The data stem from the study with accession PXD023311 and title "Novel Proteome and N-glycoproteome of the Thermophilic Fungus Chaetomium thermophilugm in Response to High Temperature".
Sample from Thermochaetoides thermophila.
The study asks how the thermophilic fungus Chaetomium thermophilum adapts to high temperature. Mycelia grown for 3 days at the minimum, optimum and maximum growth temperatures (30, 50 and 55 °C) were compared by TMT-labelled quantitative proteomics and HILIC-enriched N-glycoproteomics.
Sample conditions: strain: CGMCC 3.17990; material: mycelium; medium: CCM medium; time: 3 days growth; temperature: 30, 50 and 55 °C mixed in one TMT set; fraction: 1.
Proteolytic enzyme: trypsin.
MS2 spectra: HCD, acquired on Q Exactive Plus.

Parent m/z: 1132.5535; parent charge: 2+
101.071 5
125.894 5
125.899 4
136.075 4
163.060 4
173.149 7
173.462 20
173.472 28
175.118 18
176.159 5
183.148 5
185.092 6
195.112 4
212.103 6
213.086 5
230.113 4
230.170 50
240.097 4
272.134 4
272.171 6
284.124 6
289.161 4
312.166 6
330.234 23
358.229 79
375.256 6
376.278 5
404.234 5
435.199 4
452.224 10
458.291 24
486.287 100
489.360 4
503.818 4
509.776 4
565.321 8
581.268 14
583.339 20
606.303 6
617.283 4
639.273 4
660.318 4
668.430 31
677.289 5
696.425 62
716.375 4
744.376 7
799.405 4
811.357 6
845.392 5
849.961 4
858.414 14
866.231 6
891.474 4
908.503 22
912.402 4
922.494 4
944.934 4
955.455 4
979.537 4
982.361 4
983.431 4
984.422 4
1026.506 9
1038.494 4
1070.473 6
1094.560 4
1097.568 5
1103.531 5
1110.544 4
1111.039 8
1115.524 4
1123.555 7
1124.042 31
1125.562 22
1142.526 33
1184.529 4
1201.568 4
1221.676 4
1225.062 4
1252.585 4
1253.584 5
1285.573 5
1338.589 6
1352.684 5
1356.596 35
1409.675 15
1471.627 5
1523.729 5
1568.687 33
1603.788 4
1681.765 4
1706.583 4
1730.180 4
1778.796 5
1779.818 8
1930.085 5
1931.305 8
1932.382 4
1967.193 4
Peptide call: [+229.1629]-QQPIPDATNSATTEEYNR
Conf.: 0.99
Mods: a TMT 6/10/11-plex tag on the N-terminus | Precursor mass error: +0.2 ppm | Share of listed intensity explained: 63% | Bonds covered: 16 of 17 | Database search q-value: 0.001 | Stretches of unproven order: T13-E14
Ions assigned: 101.071 Q immonium, 136.075 Y immonium, 175.118 y1, 185.092 PD-28 internal, 213.086 PD internal, 230.170 tag ion, 272.134 y2-17, 284.124 PDA internal, 289.161 y2, 330.234 a1, 358.229 b1, 435.199 y3-17, 452.224 y3, 458.291 a2, 486.287 b2, 565.321 b3-18, 581.268 y4, 583.339 b3, 668.430 a4, 696.425 b4, 811.357 y6, 891.474 b6-17, 908.503 b6, 912.402 y7, 944.934 y17-18^2+, 979.537 b7, 983.431 y8, 1070.473 y9, 1123.555 parent-18^2+, 1124.042 parent-17^2+, 1184.529 y10, 1285.573 y11, 1338.589 y12-18, 1352.684 b11, 1356.596 y12, 1471.627 y13, 1568.687 y14, 1681.765 y15, 1778.796 y16